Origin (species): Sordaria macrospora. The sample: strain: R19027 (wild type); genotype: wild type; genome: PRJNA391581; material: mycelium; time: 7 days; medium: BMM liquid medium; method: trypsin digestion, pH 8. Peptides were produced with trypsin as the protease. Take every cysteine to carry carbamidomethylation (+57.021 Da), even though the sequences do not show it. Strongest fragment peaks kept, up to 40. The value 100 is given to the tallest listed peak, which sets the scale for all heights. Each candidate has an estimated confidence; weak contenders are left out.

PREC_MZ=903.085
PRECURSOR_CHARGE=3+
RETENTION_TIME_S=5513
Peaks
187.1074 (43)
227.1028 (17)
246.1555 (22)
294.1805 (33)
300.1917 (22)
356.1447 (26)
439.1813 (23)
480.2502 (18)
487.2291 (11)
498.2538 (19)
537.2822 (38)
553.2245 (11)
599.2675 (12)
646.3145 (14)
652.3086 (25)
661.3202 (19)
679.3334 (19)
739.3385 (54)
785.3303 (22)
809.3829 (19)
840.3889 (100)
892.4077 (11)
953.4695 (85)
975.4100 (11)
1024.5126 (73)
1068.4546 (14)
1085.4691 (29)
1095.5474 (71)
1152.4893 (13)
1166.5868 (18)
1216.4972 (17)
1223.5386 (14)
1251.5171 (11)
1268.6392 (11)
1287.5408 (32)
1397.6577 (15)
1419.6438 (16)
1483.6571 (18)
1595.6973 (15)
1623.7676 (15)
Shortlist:
1. SVLSEYYENPEETAAALTSDGWFK: very strong
PTMs: none; Formula: C122H175N27O43; Explained intensity: 71%; Precursor neutral mass: 2706.233 Da; Cleavage: one end was not made by the enzyme; Residues the ladder does not order: S1-V2, S4-Y6, Y7-N9, P10-T13, G21-W22, F23-K24
Identified fragments: {"187.1074": "b2", "227.1028": "internal PE", "294.1805": "y2", "300.1917": "b3", "356.1447": "internal PEE", "498.2538": "b5-H2O", "537.2822": "y4", "599.2675": "internal PEETAA", "652.3086": "y5", "661.3202": "b6-H2O", "679.3334": "b6", "739.3385": "y6", "840.3889": "y7", "953.4695": "y8", "1024.5126": "y9", "1068.4546": "b9-NH3", "1085.4691": "b9", "1095.5474": "y10", "1152.4893": "y20-NH3²⁺", "1166.5868": "y11", "1595.6973": "b14-NH3"}